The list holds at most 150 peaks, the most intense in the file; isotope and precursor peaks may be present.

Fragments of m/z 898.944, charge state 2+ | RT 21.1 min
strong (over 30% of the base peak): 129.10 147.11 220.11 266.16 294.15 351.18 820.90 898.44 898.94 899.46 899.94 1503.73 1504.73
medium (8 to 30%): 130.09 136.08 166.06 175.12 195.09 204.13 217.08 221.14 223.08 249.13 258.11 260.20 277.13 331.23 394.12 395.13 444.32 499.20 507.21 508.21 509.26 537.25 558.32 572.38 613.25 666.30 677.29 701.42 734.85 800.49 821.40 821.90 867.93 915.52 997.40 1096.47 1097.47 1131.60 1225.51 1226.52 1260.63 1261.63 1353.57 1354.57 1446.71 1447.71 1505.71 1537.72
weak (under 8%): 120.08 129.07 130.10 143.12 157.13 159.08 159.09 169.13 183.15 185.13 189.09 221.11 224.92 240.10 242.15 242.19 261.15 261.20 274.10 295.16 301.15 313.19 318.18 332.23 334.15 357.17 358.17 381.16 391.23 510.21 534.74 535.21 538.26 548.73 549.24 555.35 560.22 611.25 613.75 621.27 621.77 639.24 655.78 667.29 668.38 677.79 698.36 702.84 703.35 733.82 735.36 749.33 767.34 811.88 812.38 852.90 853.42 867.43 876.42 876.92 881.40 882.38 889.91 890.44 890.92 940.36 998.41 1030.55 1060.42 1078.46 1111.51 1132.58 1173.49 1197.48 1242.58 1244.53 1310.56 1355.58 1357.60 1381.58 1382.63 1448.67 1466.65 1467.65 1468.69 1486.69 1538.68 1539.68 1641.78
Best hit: [Carbamidomethyl]-VHGWETDDVEQIAIK [0.35] / VH[Carbamidomethyl]GWETDDVEQIAIK [0.30]
Neutral mass: 1795.873 Da
Identified fragments for the leading candidate: 129.10 (a1+), 130.09 (y1-NH3+), 130.10 (a1+ iso1), 147.11 (y1+), 157.13 (internal IA-CO), 159.09 (imm W), 185.13 (internal IA), 189.09 (internal TD-CO), 195.09 (internal HG), 217.08 (internal TD), 240.10 (internal EQ-H2O), 242.15 (internal QI), 242.19 (y2-H2O+), 258.11 (internal EQ), 260.20 (y2+), 261.20 (y2+ iso1), 266.16 (a2+), 294.15 (b2+), 295.16 (b2+ iso1), 313.19 (internal QIA), 331.23 (y3+), 332.23 (y3+ iso1), 351.18 (b3+), 357.17 (internal VEQ), 381.16 (internal HGW), 444.32 (y4+), 499.20 (b8++), 509.26 (a4+), 510.21 (internal HGWE), 537.25 (b4+), 538.26 (b4+ iso1), 548.73 (b9++), 549.24 (b9++ iso1), 555.35 (y5-NH3+), 572.38 (y5+), 613.25 (b10++), 613.75 (b10++ iso1), 666.30 (b5+), 677.29 (b11++), 677.79 (b11++ iso1), 701.42 (y6+), 733.82 (b12++), 749.33 (b6-H2O+), 767.34 (b6+), 800.49 (y7+), 811.88 (y14-H2O++), 812.38 (y14-H2O++ iso1), 820.90 (y14++), 821.40 (y14++ iso1), 821.90 (y14++ iso2), 882.38 (b7+), 890.44 (prec-NH3++), 898.94 (prec++), 915.52 (y8+), 997.40 (b8+), 998.41 (b8+ iso1), 1030.55 (y9+), 1078.46 (b9-H2O+), 1096.47 (b9+), 1097.47 (b9+ iso1), 1131.60 (y10+), 1225.51 (b10+), 1226.52 (b10+ iso1), 1260.63 (y11+), 1261.63 (y11+ iso1), 1353.57 (b11+), 1354.57 (b11+ iso1), 1355.58 (b11+ iso2), 1446.71 (y12+), 1447.71 (y12+ iso1), 1466.65 (b12+), 1467.65 (b12+ iso1), 1486.69 (y13-NH3+), 1503.73 (y13+), 1504.73 (y13+ iso1)

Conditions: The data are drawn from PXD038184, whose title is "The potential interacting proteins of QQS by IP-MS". organism=Arabidopsis thaliana. The protein sample was treated with trypsin for digestion. Instrument and fragmentation method: LTQ, HCD.